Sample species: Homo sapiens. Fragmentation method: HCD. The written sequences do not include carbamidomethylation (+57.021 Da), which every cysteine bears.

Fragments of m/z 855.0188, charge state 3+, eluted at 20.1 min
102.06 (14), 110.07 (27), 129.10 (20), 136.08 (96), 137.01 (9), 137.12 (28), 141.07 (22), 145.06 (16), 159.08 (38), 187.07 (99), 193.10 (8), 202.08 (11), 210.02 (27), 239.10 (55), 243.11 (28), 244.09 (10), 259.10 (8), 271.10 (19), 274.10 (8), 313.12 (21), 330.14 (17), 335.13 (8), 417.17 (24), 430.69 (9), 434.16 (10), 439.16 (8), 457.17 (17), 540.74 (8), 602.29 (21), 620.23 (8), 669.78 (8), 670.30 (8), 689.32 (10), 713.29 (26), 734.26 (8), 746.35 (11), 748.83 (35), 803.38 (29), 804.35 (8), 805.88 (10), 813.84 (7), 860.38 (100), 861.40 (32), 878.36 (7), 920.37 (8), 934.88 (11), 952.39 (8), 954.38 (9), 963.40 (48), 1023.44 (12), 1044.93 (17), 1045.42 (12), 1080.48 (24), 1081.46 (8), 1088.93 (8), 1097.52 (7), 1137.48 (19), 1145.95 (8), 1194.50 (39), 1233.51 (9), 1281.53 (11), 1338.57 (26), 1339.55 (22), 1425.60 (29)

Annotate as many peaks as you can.
243.11: y2 +HS
330.14: y3 +S
417.17: y4 +S
602.29: y6 +GK
689.32: y7 +S
746.35: y8 +G
803.38: y9 +G
860.38: y10 +G
430.69: y10^2
1023.44: y11 +Y
1080.48: y12 +G
540.74: y12^2
1137.48: y13 +G
1194.50: y14 +G
1281.53: y15 +S
1338.57: y16 +G
669.78: y16^2
1425.60: y17 +S
713.29: y17^2
748.83: y18^2 +A
934.88: y22^2
963.40: y23^2 +G
1044.93: y24^2 +Y
187.07: b2 +GE
274.10: b3 +S
804.35: y19-H2O^2
954.38: y23-H2O^2
313.12: b4-H2O
457.17: b6-H2O
620.23: b7-H2O
734.26: b9-H2O
159.08: a2
145.06: internal SG
202.08: internal SGG
244.09: internal GGE
335.13: internal YGGG
102.06: immonium E
110.07: immonium H
136.08: immonium Y

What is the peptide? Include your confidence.
GESGGSYGGGEEASGSGGGYGGGSGKSSHS
Estimated confidence: 99%
Close rivals: none close

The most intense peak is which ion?
That peak, m/z 860.38, is y10: the last 10 residues (GGGSGKSSHS), charge 1+.

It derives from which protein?
Keratin, type I cytoskeletal 9 (KRT9, P35527), residues 594 to 623.

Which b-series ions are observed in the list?
b2 and b3.